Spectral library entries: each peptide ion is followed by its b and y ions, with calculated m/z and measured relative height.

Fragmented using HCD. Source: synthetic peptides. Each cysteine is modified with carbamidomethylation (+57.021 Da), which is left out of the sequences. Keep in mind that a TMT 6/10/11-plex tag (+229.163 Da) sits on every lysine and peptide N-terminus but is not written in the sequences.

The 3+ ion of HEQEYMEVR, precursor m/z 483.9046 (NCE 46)
175.119|56 "y1+"
184.118|21 "b1++"
248.639|10 "b2++"
274.187|62 "y2+"
312.669|14 "b3++"
367.229|100 "b1+"
377.190|3 "b4++"
403.230|16 "y3+"
496.272|42 "b2+"
534.270|22 "y4+"
624.330|12 "b3+"
697.334|13 "y5+"
753.373|6 "b4+"
826.376|5 "y6+"

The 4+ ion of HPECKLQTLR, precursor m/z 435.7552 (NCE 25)
175.119|10 "y1+"
184.118|5 "b1++"
297.166|7 "b3++"
367.229|61 "b1+"
370.876|12 "b5+++"
377.181|2 "b4++"
389.251|7 "y3+"
408.571|7 "b6+++"
451.257|7 "b7+++"
458.597|100 "y9+++"
484.939|2 "b8+++"
494.329|10 "y6++"
517.309|12 "y4+"
555.810|5 "b5++"
574.345|46 "y7++"
612.352|2 "b6++"
630.393|10 "y5+"
638.866|15 "y8++"
687.392|7 "y9++"

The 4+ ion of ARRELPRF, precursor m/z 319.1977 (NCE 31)
166.086|9 "y1+"
205.141|15 "b3+++"
210.124|10 "y3++"
229.158|3 "b2++"
248.156|45 "b4+++"
285.850|10 "b5+++"
307.208|11 "b3++"
322.187|25 "y2+"
325.195|3 "y7+++"
370.235|4 "b7+++"
371.730|15 "b4++"
419.240|100 "y3+"
428.272|6 "b5++"
457.308|5 "b2+"
476.798|16 "b6++"
532.324|21 "y4+"
661.367|6 "y5+"

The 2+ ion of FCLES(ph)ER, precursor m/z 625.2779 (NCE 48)
175.119|100 "y1+"
304.162|16 "y2+"
377.239|56 "b1+"
537.269|73 "b2+"
650.353|8 "b3+"
779.396|4 "b4+"

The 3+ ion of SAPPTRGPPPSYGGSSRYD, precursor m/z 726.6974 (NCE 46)
134.045|1 "y1+"
297.108|10 "y2+"
314.140|6 "y5++"
317.202|44 "b1+"
371.162|3 "y7++"
388.239|100 "b2+"
420.250|8 "b6++"
448.761|11 "b7++"
453.209|3 "y3+"
485.292|11 "b3+"
497.288|4 "b8++"
540.241|4 "y4+"
544.736|3 "y10++"
545.814|4 "b9++"
593.262|6 "y11++"
594.340|2 "b10++"
637.856|11 "b11++"
641.789|2 "y12++"
683.393|9 "b5+"
684.295|3 "y6+"
719.388|2 "b12++"
741.316|10 "y7+"
747.899|4 "b13++"
776.409|4 "b14++"
819.925|3 "b15++"
847.400|4 "y16++"
863.442|2 "b16++"
895.926|5 "y17++"
904.380|6 "y8+"
931.445|2 "y18++"
991.412|7 "y9+"
1088.464|17 "y10+"
1185.517|12 "y11+"
1282.570|5 "y12+"
1339.591|9 "y13+"